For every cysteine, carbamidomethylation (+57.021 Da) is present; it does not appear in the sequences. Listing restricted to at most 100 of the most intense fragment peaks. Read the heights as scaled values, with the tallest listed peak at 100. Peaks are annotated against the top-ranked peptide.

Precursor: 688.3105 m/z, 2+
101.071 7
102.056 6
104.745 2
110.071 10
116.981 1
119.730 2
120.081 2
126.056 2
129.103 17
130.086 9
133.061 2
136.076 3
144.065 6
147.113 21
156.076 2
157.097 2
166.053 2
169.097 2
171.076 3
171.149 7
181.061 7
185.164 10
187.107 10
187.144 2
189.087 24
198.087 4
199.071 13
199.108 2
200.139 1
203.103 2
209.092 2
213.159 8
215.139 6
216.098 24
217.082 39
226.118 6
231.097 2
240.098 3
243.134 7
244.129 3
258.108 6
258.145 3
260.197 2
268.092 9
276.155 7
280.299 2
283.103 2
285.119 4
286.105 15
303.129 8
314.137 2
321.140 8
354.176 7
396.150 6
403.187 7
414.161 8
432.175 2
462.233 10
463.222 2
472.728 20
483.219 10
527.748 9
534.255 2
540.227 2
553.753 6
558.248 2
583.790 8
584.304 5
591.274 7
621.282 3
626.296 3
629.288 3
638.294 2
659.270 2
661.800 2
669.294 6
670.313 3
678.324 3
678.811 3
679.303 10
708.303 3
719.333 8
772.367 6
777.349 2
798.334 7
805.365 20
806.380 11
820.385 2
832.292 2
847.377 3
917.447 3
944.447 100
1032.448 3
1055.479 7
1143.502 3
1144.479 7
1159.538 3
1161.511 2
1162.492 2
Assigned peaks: 147.11 y(1) +K, 276.16 y(2) +E, 462.23 y(3) +W, 591.27 y(4) +E, 719.33 y(5) +Q, 944.45 y(7) +PQ, 472.73 y(7)++, 1159.54 y(9) +SQ, 217.08 b(2) +DT, 432.18 b(4) +SQ, 129.10 y(1)-H2O, 130.09 y(1)-NH3, 258.15 y(2)-H2O, 1055.48 y(8)-NH3, 527.75 y(8)-H2O++, 199.07 b(2)-H2O, 286.11 b(3)-H2O, 414.16 b(4)-H2O, 189.09 a(2), 679.30 p-H2O++, 198.09 int. SQ-H2O, 216.10 int. SQ, 226.12 int. QP, 240.10 int. QE-H2O, 258.11 int. QE, 354.18 int. QPQ, 483.22 int. PQQE, 101.07 imm Q, 102.06 imm E
Proposed peptide: DTSQPQQEWEK
P(correct): 99%
Mods: none
Chemical formula: C58H86N16O23
Monoisotopic mass: 1374.6052 Da
Source protein: FK506-binding protein-like (FKBPL, Q9UIM3)
Position in protein: 13-23
Organism: Homo sapiens
Measured neutral mass: 1374.606 Da

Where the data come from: Sample source (organism): Homo sapiens. Recorded for this sample: material: colorectal tissue, microdissected cells (FFPE); clinical group: adenoma. The proteins underwent trypsin digestion. The experiment used HCD for fragmentation.